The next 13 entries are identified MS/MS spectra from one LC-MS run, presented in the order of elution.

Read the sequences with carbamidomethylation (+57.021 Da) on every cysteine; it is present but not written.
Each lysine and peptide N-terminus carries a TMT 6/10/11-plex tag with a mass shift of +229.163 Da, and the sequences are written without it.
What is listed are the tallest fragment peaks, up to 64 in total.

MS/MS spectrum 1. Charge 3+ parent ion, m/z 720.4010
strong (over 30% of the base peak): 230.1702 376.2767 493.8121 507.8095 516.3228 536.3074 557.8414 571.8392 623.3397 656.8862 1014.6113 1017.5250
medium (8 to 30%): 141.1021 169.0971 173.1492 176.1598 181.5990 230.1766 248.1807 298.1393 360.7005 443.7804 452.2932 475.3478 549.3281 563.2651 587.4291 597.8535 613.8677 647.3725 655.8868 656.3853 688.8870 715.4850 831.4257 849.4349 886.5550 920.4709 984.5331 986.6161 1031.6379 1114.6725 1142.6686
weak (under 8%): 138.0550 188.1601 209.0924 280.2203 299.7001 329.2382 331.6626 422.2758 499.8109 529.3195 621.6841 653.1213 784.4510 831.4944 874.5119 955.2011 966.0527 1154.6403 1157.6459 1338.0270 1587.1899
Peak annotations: 230.1702 is intact tag; 507.8095 is b7++; 571.8392 is b8++; 376.2767 is y1; 623.3397 is y3; 536.3074 is y2; 1014.6113 is b7; 1017.5250 is y7; 1142.6686 is b8; 169.0971 is PA internal; 886.5550 is b6; 986.6161 is a7; 587.4291 is b1; 443.7804 is b6++; 849.4349 is y5; 141.1021 is PA-CO internal; 920.4709 is y6; 1114.6725 is a8; 647.3725 is b10-NH3++; 831.4257 is y5-H2O; 715.4850 is b3; 656.3853 is b10++ M+1; 655.8868 is b10++; 360.7005 is y4++; 298.1393 is PAE internal
Likeliest peptide: KGAGGGQQPAEPSCK
Confidence: confident, 99%

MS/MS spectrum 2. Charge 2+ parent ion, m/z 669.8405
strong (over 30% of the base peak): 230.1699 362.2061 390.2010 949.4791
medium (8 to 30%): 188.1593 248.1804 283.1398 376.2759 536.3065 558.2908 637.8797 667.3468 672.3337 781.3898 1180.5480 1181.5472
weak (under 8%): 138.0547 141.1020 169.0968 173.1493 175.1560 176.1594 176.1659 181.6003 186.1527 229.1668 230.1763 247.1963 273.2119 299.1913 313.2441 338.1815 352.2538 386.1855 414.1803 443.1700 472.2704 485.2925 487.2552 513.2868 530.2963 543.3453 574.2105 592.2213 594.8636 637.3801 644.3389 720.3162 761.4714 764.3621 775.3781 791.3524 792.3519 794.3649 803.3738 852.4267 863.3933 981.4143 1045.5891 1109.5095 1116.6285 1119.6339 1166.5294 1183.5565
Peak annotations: 230.1699 is intact tag; 362.2061 is a1; 390.2010 is b1; 949.4791 is y6; 536.3065 is y2; 376.2759 is y1; 672.3337 is b4; 781.3898 is y4; 283.1398 is PAN internal; 667.3468 is y3; 558.2908 is b3; 803.3738 is b5; 852.4267 is y5; 644.3389 is a4; 530.2963 is a3; 487.2552 is b2; 414.1803 is PANM internal; 141.1020 is PA-CO internal; 775.3781 is a5; 764.3621 is y4-NH3; 574.2105 is PANMC internal; 169.0968 is PA internal
Likeliest peptide: CPANMCK
Confidence: confident, 99%

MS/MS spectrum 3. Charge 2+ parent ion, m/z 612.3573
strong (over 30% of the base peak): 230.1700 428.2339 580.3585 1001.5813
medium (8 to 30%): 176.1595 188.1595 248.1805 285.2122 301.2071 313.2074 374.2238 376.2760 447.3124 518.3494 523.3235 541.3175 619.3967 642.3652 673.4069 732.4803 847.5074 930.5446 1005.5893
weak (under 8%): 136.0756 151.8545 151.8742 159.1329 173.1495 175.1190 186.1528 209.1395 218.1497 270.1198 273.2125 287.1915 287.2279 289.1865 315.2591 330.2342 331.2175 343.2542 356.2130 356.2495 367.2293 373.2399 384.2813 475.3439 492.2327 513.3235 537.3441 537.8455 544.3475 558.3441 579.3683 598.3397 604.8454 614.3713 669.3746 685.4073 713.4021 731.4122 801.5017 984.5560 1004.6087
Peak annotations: 230.1700 is intact tag; 580.3585 is precursor-CH4SO++; 428.2339 is b2-CH4SO; 376.2760 is y1; 732.4803 is y5; 619.3967 is y4; 541.3175 is b3-CH4SO; 847.5074 is y6; 475.3439 is y2; 492.2327 is b2
Likeliest peptide: M(ox)DLSGVK
Confidence: probable, 90%

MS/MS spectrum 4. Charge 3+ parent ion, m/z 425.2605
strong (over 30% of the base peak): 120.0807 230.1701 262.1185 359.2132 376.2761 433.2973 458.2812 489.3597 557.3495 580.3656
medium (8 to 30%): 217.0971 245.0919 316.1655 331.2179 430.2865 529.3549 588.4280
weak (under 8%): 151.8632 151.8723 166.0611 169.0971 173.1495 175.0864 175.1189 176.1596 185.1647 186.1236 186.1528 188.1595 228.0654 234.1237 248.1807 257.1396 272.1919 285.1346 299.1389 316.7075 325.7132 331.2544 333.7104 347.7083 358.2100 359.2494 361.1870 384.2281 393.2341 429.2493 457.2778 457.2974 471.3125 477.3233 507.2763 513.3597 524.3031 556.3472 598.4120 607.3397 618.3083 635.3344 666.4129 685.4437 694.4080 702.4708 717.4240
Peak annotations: 458.2812 is b2; 120.0807 is immonium F; 376.2761 is y1; 359.2132 is b1; 557.3495 is b3; 433.2973 is y2; 230.1701 is intact tag; 580.3656 is y3; 430.2865 is a2; 529.3549 is a3; 331.2179 is a1; 257.1396 is HF-CO internal; 694.4080 is b4; 666.4129 is a4; 717.4240 is y4; 285.1346 is HF internal; 359.2494 is y1-NH3; 347.7083 is b4++
Likeliest peptide: EVVHFGK
Confidence: confident, 99%

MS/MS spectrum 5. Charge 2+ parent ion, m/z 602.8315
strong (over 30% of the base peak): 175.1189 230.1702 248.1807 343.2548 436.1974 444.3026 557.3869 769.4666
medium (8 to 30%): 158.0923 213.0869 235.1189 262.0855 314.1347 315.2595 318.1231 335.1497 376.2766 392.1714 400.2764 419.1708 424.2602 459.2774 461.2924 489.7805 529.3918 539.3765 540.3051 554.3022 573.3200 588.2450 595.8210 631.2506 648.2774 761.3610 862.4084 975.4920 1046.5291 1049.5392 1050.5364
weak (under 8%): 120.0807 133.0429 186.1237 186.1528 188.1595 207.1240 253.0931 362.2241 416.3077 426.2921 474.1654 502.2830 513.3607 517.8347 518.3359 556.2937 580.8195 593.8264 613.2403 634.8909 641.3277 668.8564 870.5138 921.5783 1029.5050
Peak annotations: 230.1702 is intact tag; 436.1974 is y3; 557.3869 is b3; 444.3026 is b2; 769.4666 is b5; 175.1189 is y1; 343.2548 is b1; 631.2506 is y5-NH3; 862.4084 is y7; 315.2595 is a1; 648.2774 is y5; 318.1231 is y2-NH3; 529.3918 is a3; 213.0869 is PD internal; 419.1708 is y3-NH3; 314.1347 is PDT internal; 539.3765 is b3-H2O; 262.0855 is TC internal; 158.0923 is y1-NH3; 761.3610 is y6; 335.1497 is y2; 426.2921 is b2-H2O; 474.1654 is PDTC internal; 133.0429 is immonium C(cam); 416.3077 is a2; 870.5138 is b6; 593.8264 is precursor-H2O++
Likeliest peptide: LTLPDTCR
Confidence: confident, 99%

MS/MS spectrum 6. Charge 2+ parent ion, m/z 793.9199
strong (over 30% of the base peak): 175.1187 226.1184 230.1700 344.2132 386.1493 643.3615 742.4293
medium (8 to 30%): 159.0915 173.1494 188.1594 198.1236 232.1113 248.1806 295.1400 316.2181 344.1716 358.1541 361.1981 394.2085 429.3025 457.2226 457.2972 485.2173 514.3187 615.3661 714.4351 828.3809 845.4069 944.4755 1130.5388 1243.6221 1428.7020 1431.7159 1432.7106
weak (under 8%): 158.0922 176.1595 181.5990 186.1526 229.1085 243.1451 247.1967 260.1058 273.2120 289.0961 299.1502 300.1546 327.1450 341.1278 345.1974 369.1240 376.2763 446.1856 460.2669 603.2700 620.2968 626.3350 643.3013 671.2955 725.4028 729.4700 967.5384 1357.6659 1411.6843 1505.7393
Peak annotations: 643.3615 is b4; 230.1700 is intact tag; 742.4293 is b5; 344.2132 is b1; 386.1493 is PQC internal; 226.1184 is PQ internal; 175.1187 is y1; 615.3661 is a4; 514.3187 is b3; 485.2173 is VPQC internal; 845.4069 is y6; 944.4755 is y7; 316.2181 is a1; 714.4351 is a5; 159.0915 is immonium W; 1130.5388 is y9; 457.2972 is b2; 344.1716 is y2-NH3; 429.3025 is a2; 828.3809 is y6-NH3; 232.1113 is CV-CO internal; 1243.6221 is y10; 361.1981 is y2; 198.1236 is PQ-CO internal; 620.2968 is y4; 158.0922 is y1-NH3; 967.5384 is b7; 260.1058 is CV internal; 671.2955 is PQCVW internal; 460.2669 is y3; 626.3350 is b4-NH3; 300.1546 is LGE internal; 289.0961 is QC internal; 725.4028 is b5-NH3; 446.1856 is CVW internal; 603.2700 is y4-NH3
Likeliest peptide: NLGEVPQCVWR
Confidence: confident, 99%

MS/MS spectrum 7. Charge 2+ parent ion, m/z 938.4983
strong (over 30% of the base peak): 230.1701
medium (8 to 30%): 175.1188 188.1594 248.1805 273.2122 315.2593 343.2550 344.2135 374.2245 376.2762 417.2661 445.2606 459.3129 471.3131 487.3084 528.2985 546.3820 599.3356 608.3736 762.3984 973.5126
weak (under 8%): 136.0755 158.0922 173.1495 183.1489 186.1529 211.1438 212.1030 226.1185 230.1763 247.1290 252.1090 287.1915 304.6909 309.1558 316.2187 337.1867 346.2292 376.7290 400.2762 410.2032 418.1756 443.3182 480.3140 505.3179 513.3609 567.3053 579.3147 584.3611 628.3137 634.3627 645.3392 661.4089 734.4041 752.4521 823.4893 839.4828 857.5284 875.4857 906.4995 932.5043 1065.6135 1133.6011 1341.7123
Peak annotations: 230.1701 is intact tag; 343.2550 is b1; 315.2593 is a1; 471.3131 is b2; 175.1188 is y1; 973.5126 is y8; 645.3392 is y5; 906.4995 is precursor-CH4SO++; 839.4828 is b6-CH4SO; 443.3182 is a2; 158.0922 is y1-NH3; 628.3137 is y5-NH3; 418.1756 is y3-NH3
Likeliest peptide: IQM(ox)GIDQTVPLMER
Confidence: probable, 90%

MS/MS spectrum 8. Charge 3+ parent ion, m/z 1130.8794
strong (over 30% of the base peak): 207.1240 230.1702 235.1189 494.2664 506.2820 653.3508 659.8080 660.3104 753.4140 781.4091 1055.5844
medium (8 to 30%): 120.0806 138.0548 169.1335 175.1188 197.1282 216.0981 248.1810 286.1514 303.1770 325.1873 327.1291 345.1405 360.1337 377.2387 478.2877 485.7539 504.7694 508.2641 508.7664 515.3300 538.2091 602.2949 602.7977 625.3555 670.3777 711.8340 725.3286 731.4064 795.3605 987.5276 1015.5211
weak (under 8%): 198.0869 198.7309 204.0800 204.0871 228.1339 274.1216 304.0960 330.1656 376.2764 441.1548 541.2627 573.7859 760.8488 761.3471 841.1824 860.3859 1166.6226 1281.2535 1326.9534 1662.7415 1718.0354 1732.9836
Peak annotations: 781.4091 is b4; 506.2820 is b2; 653.3508 is b3; 230.1702 is intact tag; 660.3104 is b9++ M+1; 659.8080 is b9++; 207.1240 is PH-CO internal; 1055.5844 is y9; 753.4140 is a4; 235.1189 is PH internal; 325.1873 is QPV internal; 508.7664 is b6++ M+1; 508.2641 is b6++; 175.1188 is y1; 538.2091 is PHMGD internal; 169.1335 is PV-CO internal; 120.0806 is immonium F; 515.3300 is y4; 478.2877 is a2; 725.3286 is b10++; 625.3555 is a3; 1015.5211 is b6; 731.4064 is y6; 602.7977 is b8++ M+1; 360.1337 is CAQ internal; 377.2387 is b1; 303.1770 is y2; 216.0981 is SQ internal; 286.1514 is y2-NH3; 987.5276 is a6; 602.2949 is b8++; 197.1282 is PV internal; 795.3605 is b12-H2O++; 327.1291 is QSE-H2O internal; 345.1405 is QSE internal; 304.0960 is MGD internal; 761.3471 is b11++ M+1; 274.1216 is LC internal; 1166.6226 is y10-NH3; 573.7859 is b7++; 441.1548 is HMGD internal; 228.1339 is VQ internal; 198.0869 is SQ-H2O internal; 760.8488 is b11++; 330.1656 is SEL internal; 541.2627 is PVQSE internal
Likeliest peptide: FEFQPHMGDMASQLCAQQPVQSELVQR
Confidence: confident, 99%

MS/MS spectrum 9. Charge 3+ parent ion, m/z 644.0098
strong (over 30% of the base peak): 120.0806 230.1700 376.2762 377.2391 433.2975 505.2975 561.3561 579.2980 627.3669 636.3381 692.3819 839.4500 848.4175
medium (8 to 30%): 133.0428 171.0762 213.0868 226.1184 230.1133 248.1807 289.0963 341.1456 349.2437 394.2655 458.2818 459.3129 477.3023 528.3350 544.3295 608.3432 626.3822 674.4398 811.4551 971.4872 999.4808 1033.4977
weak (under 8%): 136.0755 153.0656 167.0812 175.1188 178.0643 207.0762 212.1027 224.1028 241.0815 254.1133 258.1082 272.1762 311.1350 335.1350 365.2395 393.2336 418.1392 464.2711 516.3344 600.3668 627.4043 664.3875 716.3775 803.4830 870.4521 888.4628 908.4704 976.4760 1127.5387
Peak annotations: 230.1700 is intact tag; 579.2980 is b3; 692.3819 is b4; 433.2975 is y2; 839.4500 is b5; 561.3561 is y3; 120.0806 is immonium F; 376.2762 is y1; 544.3295 is y3-NH3; 674.4398 is y4; 811.4551 is a5; 999.4808 is b6; 133.0428 is immonium C(cam); 971.4872 is a6; 464.2711 is b2; 664.3875 is a4; 393.2336 is b1; 803.4830 is y5; 136.0755 is immonium Y; 1127.5387 is b7; 418.1392 is CQE internal; 365.2395 is a1
Likeliest peptide: YADLFCQELQGK
Confidence: confident, 99%

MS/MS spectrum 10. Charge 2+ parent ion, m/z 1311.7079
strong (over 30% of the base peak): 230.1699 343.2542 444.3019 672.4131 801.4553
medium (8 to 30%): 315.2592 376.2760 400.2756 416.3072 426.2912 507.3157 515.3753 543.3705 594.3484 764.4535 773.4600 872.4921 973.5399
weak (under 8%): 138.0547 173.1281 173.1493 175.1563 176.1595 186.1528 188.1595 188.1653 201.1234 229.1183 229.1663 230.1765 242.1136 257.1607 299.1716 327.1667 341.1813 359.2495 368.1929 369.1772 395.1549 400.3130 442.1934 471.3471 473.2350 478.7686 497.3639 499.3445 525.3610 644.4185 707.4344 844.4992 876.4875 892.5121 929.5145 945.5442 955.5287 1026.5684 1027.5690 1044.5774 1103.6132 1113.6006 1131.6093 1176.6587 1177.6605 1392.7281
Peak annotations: 230.1699 is intact tag; 444.3019 is b2; 801.4553 is b5; 672.4131 is b4; 343.2542 is b1; 315.2592 is a1; 594.3484 is y3; 376.2760 is y1; 872.4921 is b6; 543.3705 is b3; 973.5399 is b7; 507.3157 is y2; 764.4535 is y5; 773.4600 is a5; 515.3753 is a3; 426.2912 is b2-H2O; 416.3072 is a2; 644.4185 is a4; 955.5287 is b7-H2O; 1113.6006 is b9-H2O; 1044.5774 is b8; 707.4344 is y4; 1131.6093 is b9; 844.4992 is a6; 945.5442 is a7; 892.5121 is y6; 1177.6605 is y10 M+1; 525.3610 is b3-H2O; 299.1716 is GLQ internal; 1026.5684 is b8-H2O; 1176.6587 is y10; 229.1183 is VE internal; 1392.7281 is y12; 173.1281 is TV-CO internal; 1103.6132 is a9; 359.2495 is y1-NH3; 201.1234 is TV internal
Likeliest peptide: LTVEEATASVSEGGGLQGISMK
Confidence: confident, 99%

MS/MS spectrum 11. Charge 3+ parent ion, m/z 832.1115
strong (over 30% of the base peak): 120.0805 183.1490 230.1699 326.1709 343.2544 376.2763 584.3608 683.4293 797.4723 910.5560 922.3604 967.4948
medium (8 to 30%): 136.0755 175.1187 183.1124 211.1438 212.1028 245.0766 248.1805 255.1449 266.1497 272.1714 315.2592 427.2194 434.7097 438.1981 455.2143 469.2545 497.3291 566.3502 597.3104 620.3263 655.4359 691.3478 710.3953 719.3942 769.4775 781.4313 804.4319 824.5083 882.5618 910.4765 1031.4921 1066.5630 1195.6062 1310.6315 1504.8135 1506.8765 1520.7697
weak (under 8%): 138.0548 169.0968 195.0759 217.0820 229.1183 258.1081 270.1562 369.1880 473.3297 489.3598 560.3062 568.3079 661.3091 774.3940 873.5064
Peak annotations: 797.4723 is b6; 230.1699 is intact tag; 343.2544 is b1; 967.4948 is y9-CH4SO; 326.1709 is PLD internal; 910.5560 is b7; 584.3608 is b4; 683.4293 is b5; 781.4313 is y7-CH4SO; 455.2143 is PLDE internal; 175.1187 is y1; 272.1714 is y2; 315.2592 is a1; 882.5618 is a7; 710.3953 is y6-CH4SO; 769.4775 is a6; 1031.4921 is y9; 1520.7697 is y14-CH4SO; 597.3104 is y5-CH4SO; 1066.5630 is y10-CH4SO; 497.3291 is b3; 255.1449 is y2-NH3; 566.3502 is b4-H2O; 1310.6315 is y12-CH4SO; 1195.6062 is y11-CH4SO; 655.4359 is a5; 910.4765 is y8-CH4SO; 469.2545 is y4-CH4SO; 661.3091 is y5; 258.1081 is GEA internal; 369.1880 is y3-NH3; 774.3940 is y6; 568.3079 is PGSVNI internal
Likeliest peptide: IPGSVNIPLDEVGEALQM(ox)NPR
Confidence: confident, 99%

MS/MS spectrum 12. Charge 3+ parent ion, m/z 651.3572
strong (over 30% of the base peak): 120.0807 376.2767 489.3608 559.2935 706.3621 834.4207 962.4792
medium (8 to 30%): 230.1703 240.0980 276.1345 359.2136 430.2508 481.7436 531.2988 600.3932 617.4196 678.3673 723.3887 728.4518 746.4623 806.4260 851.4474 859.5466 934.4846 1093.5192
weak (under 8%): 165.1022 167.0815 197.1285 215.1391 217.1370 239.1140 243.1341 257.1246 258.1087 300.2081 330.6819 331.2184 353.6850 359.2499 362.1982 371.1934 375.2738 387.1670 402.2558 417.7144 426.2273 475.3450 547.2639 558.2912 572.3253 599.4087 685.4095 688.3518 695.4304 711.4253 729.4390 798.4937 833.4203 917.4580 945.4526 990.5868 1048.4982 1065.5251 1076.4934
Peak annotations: 559.2935 is b3; 376.2767 is y1; 706.3621 is b4; 834.4207 is b5; 962.4792 is b6; 489.3608 is y2; 120.0807 is immonium F; 746.4623 is y4; 617.4196 is y3; 230.1703 is intact tag; 859.5466 is y5; 430.2508 is b2; 600.3932 is y3-NH3; 1093.5192 is b7; 240.0980 is EQ-H2O internal; 276.1345 is FQ internal; 934.4846 is a6; 678.3673 is a4; 806.4260 is a5; 531.2988 is a3; 359.2136 is b1; 728.4518 is y4-H2O; 990.5868 is y6; 688.3518 is b4-H2O; 945.4526 is b6-NH3; 243.1341 is LE internal; 215.1391 is LE-CO internal; 257.1246 is QQ internal; 1076.4934 is b7-NH3; 599.4087 is y3-H2O; 729.4390 is y4-NH3; 258.1087 is EQ internal; 402.2558 is a2; 331.2184 is a1; 1065.5251 is a7; 371.1934 is LEQ internal; 359.2499 is y1-NH3
Likeliest peptide: EAEFQQMLEQLK
Confidence: confident, 99%

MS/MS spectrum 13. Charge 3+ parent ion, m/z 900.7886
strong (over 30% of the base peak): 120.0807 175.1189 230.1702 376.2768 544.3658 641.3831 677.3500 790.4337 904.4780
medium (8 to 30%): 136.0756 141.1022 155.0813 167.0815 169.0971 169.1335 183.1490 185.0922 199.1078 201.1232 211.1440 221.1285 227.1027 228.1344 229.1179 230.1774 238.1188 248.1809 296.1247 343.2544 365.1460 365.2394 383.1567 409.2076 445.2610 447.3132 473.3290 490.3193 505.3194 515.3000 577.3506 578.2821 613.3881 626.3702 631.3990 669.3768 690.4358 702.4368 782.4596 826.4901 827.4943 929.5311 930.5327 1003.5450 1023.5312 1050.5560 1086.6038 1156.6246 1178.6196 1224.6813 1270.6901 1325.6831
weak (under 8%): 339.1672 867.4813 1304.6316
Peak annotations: 230.1702 is intact tag; 120.0807 is immonium F; 677.3500 is b4; 790.4337 is b5; 904.4780 is b6; 175.1189 is y1; 136.0756 is immonium Y; 1178.6196 is y11; 578.2821 is b3; 1050.5560 is y9; 1003.5450 is b7; 1325.6831 is y12; 1304.6316 is b10
Likeliest peptide: SCTVLNVEGDAFGAGLLQSYVDR
Confidence: probable, 90%

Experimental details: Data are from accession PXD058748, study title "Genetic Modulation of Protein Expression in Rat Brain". The sample derives from Rattus norvegicus. Conditions of this sample: material: whole brain. Protease for the digest: trypsin. Run on Orbitrap Fusion, fragmented with HCD.